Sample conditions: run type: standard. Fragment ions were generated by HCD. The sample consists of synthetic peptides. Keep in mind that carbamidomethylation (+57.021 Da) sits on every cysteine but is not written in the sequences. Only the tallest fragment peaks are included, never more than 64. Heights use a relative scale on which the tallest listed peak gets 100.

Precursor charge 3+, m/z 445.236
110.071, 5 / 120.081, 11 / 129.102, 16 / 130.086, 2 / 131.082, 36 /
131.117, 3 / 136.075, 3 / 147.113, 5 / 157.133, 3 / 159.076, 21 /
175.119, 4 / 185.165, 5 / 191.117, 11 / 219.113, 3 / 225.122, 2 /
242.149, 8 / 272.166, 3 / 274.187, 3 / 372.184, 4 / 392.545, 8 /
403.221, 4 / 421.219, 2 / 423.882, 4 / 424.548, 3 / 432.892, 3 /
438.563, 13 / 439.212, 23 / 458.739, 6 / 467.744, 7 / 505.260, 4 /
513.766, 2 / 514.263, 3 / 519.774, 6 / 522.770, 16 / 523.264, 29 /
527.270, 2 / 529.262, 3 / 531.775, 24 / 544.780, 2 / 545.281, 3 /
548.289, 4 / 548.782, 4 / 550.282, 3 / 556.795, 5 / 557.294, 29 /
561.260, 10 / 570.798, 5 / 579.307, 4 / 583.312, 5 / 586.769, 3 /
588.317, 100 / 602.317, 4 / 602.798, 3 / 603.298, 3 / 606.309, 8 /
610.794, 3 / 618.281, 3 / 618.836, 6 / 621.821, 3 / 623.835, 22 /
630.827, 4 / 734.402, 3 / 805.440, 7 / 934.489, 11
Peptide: SALQEAKTEQTK, 99%
PTMs: none
Elemental formula: C55H96N16O22
Order not shown by the fragments: E9-T11
Fragment annotation: 588.317 = y10++; 131.082 = a2+; 523.264 = y9-NH3++; 531.775 = y9++; 623.835 = y11++; 159.076 = b2+; 522.770 = y9-H2O++; 129.102 = y1-H2O+; 934.489 = y8+; 606.309 = y5+; 242.149 = LQ internal; 392.545 = y10+++; 467.744 = y8++; 805.440 = y7+; 458.739 = y8-H2O++; 147.113 = y1+; 579.307 = y10-H2O++; 505.260 = y4+; 403.221 = y7++; 529.262 = b5+; 734.402 = y6+; 130.086 = y1-NH3+